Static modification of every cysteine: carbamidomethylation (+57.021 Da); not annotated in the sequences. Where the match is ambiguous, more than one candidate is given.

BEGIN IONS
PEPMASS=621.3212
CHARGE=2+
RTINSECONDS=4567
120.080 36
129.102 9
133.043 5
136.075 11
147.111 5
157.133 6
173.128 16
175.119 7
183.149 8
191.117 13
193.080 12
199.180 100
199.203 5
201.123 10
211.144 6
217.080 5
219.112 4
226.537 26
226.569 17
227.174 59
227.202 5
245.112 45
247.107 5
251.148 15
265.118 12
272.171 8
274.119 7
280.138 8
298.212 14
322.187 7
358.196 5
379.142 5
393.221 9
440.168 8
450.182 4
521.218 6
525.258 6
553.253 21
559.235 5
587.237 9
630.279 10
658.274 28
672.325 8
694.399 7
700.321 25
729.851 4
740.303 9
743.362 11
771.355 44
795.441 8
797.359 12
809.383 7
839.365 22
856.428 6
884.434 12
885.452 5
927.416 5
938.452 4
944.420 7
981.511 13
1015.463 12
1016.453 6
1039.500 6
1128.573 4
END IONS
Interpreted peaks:
120.080	imm F
133.043	imm C(cam)
199.180	a(2)
227.174	b(2)
245.112	y(2)
280.138	internal AAH
298.212	b(3)
322.187	internal AHL
358.196	y(3)
379.142	internal AFC
393.221	internal AAHL
440.168	internal CAAH
450.182	internal AFCA
797.359	y(7)
884.434	b(8)
944.420	y(8)
1015.463	y(9)
Candidate sequences:
- LLAFCAAHLPE (99%)
Mods: only the fixed ones
Calculated monoisotopic mass: 1240.6274 Da
Intensity explained: 41%
Backbone bonds with an ion: 5 of 10
Source protein: M42 family peptidase (CBS1_04255, A0ABX5QRF8)
Protein positions: 332-342
Observed mass: 1240.628 Da
Peptide ends: one end was not made by the enzyme
Residues the ladder does not order: C5-H8, P10-E11

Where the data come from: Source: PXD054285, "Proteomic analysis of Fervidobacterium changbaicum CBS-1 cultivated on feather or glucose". The sample comes from Fervidobacterium changbaicum. Digestion enzyme: trypsin. Instrument used: Orbitrap Exploris 480.